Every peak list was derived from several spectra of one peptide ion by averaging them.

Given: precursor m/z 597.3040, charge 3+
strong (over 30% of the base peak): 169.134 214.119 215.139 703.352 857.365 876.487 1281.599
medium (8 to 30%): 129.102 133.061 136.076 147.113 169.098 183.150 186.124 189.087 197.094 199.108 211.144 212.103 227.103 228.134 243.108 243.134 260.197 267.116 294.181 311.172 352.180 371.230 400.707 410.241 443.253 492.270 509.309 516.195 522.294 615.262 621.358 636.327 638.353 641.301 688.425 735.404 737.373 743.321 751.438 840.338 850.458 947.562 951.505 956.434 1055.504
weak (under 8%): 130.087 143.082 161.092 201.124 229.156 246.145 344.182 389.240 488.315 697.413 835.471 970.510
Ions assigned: {"y1": 147.113, "y2": 294.181, "y3": 516.195, "y4": 615.262, "y5": 743.321, "y6": 857.365, "y7": 956.434, "y8": 1055.504, "y10": 1281.599, "y10++": 641.301, "b2": 214.119, "b3": 311.172, "b4": 410.241, "b5": 509.309, "b7": 735.404, "y1-H2O": 129.102, "y1-NH3": 130.087, "y6-NH3": 840.338, "b2-NH3": 197.094, "a2": 186.124, "PVVPE internal": 522.294, "PVVPEV internal": 621.358}
Top hit: VNPVVPEVVNQVC[Cysteinyl]FK (0.99)
Modified residues: cysteinylation on C13
Explained intensity: 35%
Cleavages seen: 12 of 14

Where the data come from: Species: Escherichia coli. Note that fragmentation was by HCD.